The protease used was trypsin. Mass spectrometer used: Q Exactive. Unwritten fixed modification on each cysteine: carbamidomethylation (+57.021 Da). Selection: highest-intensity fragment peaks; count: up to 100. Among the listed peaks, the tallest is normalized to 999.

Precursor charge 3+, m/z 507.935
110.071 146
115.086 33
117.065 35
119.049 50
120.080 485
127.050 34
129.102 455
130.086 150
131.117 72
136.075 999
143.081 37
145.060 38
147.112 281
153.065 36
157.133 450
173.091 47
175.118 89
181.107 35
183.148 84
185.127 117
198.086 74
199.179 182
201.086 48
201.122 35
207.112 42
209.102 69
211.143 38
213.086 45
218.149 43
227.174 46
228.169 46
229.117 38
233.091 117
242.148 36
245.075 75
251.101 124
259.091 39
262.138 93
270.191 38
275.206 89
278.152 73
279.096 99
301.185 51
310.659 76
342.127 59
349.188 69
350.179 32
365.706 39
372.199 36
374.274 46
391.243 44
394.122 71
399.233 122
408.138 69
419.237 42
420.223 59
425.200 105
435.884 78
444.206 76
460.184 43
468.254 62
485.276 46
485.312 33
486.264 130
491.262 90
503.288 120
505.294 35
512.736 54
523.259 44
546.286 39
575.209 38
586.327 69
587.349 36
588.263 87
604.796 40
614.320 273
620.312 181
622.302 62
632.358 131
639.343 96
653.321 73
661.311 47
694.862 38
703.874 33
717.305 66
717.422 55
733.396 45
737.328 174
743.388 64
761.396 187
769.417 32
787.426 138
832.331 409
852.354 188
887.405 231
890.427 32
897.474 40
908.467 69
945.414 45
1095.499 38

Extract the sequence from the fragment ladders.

The precursor ion (m/z 507.935, charge 3+) has a neutral mass of 1520.783 Da.

Here is the y series, read from the C-terminus and starting from water plus a proton (19.018):
y1 147.112: +128.094 = K
y2 275.206: +128.094 = K
y3 374.274: +99.068 = V
y5 632.358: +258.084 = a mass that would fit E + E
y7 908.467: +276.109 = possibly E + F
The whole peptide (MH+) lies 613.32 above the last y ion, matching residues left unassigned

b-ion series, N-terminus onward, starting at 1.007 (a proton):
b2 270.191: +269.184 = possibly L/I + R
b3 399.233: +129.042 = E
b4 486.264: +87.031 = S
b5 614.320: +128.056 = Q
b6 761.396: +147.076 = F
b7 890.427: +129.031 = E

That gives <269.184>ESQFE<258.084>VKK; these steps do not settle the rest.

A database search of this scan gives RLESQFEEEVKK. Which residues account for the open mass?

The gap of 269.184 is RL, calculated 269.185.
The gap of 258.084 is EE, calculated 258.085.
Total: 1520.783 Da calculated, 1520.783 Da from the precursor.

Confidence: 0.99
Fragment assignments: 120.080 imm F | 129.102 y1-H2O | 130.086 y1-NH3 | 147.112 y1 | 270.191 b2 | 275.206 y2 | 374.274 y3 | 399.233 b3 | 468.254 b4-H2O | 486.264 b4 | 586.327 a5 | 614.320 b5 | 632.358 y5 | 733.396 a6 | 761.396 b6 | 890.427 b7 | 908.467 y7
Likely interfering peptide: YDDMAAAMK (2+, m/z 508.21): 278.152 y2 | 279.096 b2 | 349.188 y3 | 394.122 b3 | 420.223 y4 | 491.262 y5 | 622.302 y6 | 737.328 y7 | 852.354 y8